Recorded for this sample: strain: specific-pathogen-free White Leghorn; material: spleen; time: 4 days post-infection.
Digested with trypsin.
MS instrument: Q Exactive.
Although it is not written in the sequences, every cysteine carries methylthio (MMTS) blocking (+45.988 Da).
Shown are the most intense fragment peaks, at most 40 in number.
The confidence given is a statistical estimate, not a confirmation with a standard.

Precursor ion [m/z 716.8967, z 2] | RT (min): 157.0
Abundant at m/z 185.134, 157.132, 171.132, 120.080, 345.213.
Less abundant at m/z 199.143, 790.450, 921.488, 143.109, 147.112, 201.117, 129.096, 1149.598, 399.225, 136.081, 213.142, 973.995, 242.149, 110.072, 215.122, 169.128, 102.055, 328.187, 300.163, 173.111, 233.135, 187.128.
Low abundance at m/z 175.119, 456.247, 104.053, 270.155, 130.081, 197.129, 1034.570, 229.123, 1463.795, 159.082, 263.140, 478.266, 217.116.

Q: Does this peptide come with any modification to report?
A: No.

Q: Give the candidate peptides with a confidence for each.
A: ALVDIMGLFQPTK (0.99)

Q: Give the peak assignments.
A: 147.112 is y1 | 345.213 is y3 | 790.450 is y7 | 921.488 is y8 | 1034.570 is y9 | 1149.598 is y10 | 399.225 is b4 | 328.187 is y3-NH3 | 456.247 is y4-NH3 | 157.132 is a2 | 104.053 is M immonium | 120.080 is F immonium

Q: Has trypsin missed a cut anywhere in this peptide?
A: It has none.

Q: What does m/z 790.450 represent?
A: m/z 790.450 is due to y7, that is, the last 7 residues (GLFQPTK), charge 1+.